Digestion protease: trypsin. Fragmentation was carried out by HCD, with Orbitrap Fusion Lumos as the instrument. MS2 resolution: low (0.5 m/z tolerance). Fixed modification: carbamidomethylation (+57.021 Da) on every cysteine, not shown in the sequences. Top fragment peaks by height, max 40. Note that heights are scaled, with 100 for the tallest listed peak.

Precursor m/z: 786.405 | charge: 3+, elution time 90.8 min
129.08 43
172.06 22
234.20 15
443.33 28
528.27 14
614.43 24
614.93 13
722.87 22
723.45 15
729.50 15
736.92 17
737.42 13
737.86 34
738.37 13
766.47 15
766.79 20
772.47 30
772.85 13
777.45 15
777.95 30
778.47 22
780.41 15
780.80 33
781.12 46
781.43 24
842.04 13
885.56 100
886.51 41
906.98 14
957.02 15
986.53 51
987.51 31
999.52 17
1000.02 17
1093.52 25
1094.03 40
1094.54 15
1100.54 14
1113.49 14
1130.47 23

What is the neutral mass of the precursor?
2356.193 Da. Working: subtract the proton mass 1.00728 from the m/z, then multiply by 3.

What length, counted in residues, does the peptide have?
Peptide length = 20 residues.

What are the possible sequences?
[Carbamyl]-QSTWEKPDDLKTPAEQLLSK, strong, 85%

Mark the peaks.
y(8) or b(15)^2: 885.56
y(9): 986.53
y(1)-H2O: 129.08
y(19)^2: 1094.03
b(19)^3: 737.86
parent-H2O^3: 780.80
y(9) isotope: 987.51
y(14)^2: 777.95
y(8)^2 or y(4)-NH3: 443.33
y(11)^2: 614.43
b(9): 1130.47
b(1): 172.06
y(17)^2: 999.52
b(12)^2: 736.92
y(2): 234.20
y(13)^2 or y(19)^3: 729.50
y(16)^2: 906.98
b(4)-H2O: 528.27
b(9)-NH3: 1113.49
y(15)^2: 842.04

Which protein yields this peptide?
Pre-mRNA-processing factor 40 homolog A (PRPF40A, O75400), residues 165 to 184.

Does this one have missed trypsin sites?
Yes; the enzyme missed 1, after K11.

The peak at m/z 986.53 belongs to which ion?
That's y(9) at m/z 986.53, in other words the last 9 residues (TPAEQLLSK), charge 1+.